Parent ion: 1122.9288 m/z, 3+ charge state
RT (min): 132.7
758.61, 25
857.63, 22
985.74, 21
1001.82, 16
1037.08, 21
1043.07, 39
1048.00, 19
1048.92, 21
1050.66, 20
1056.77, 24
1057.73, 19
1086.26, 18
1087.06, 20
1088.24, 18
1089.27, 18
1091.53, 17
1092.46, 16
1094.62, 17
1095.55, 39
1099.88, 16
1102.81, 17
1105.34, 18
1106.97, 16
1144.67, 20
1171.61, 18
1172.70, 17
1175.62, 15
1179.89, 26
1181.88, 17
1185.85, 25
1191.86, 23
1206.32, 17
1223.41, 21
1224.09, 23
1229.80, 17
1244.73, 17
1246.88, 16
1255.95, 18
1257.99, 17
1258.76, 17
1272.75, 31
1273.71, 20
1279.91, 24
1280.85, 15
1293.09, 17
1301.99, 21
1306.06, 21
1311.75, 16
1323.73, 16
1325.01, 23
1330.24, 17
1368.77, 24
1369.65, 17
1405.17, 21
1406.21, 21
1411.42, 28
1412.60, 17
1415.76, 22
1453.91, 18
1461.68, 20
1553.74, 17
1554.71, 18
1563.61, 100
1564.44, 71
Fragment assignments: 758.61 y7+ | 857.63 y8+ +V | 985.74 y9+ +Q | 1056.77 y10+ +A | 1185.85 y11+ +E | 1272.75 y12+ +S | 1001.82 y18++ | 1094.62 y19++ +W | 1223.41 y22++ +SAV | 1279.91 y23++ +I | 1563.61 y28++ | 1191.86 b21++ | 1255.95 b22++ +Q | 1461.68 b26++ | 1553.74 b28++ +AL | 1246.88 b22-H2O++ | 1179.89 y21++ or b11+ | 1057.73 y10+ isotope | 1273.71 y12+ isotope
Proposed sequence: IQPLEDIISAVWKENMNLSEAQVQALALSR
Estimated confidence: secure, 99%
Theoretical neutral mass: 3365.7653 Da | Matched intensity: 34% | Bond coverage: 13 of 29 | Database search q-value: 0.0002 | From protein: Transcriptional regulator ATRX (ATRX, P46100) | Protein positions: 2347-2376 | Taxon: Homo sapiens | Order taken from the database: I1-Q2, P3-I7, S9-V11, K13-L18, Q24-L26, A27-L28, S29-R30

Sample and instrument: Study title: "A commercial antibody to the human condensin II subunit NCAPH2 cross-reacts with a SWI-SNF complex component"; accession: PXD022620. This one is from Homo sapiens. Sample details: extract: on-bead tryptic digest of immunoprecipitate; method: Orbitrap Fusion Lumos, 50 cm C18 column. Cleaved with trypsin. Tandem mass spectra were obtained by CID. Fragments were measured at unit resolution, so match them within 0.5 m/z.